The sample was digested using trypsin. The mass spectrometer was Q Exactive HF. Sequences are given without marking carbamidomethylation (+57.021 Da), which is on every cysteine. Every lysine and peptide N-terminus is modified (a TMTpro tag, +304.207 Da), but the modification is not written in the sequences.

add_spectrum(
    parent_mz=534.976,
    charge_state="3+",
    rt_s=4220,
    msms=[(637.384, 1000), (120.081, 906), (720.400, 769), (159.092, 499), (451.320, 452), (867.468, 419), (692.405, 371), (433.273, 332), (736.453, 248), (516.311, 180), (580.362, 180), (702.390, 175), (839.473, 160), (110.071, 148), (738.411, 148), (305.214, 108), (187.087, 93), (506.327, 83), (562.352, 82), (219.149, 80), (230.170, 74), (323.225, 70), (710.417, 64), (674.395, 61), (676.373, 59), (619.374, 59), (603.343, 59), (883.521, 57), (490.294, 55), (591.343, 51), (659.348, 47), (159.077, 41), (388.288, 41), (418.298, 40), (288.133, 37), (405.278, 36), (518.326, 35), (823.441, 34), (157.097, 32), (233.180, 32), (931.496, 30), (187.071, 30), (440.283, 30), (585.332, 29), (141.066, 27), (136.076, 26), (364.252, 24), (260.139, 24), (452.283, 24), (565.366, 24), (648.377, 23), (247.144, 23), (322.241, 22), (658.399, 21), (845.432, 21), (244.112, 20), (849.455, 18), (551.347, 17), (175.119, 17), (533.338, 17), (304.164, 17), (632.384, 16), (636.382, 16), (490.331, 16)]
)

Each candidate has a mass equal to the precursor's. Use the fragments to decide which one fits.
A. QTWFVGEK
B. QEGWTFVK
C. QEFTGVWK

A = QTWFVGEK. Number of matched b and y ions: 8 for A, 2 for B and 3 for C.

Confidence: confident, 99%
Fragment ions: immonium F 120.081, internal VG 157.097, internal GE-CO 159.077, immonium W 159.092, internal GE 187.071, internal FV-CO 219.149, internal FV 247.144, internal TW-CO 260.139, internal TW 288.133, internal FVG 304.164, cleaved tag 305.214, a1 405.278, b1 433.273, y1 451.320, a2 506.327, b2-H2O 516.311, y2-H2O 562.352, y2 580.362, y3-H2O 619.374, y3 637.384, a3 692.405, b3-H2O 702.390, b3 720.400, y4 736.453, a4 839.473, b4-H2O 849.455, b4 867.468, y5 883.521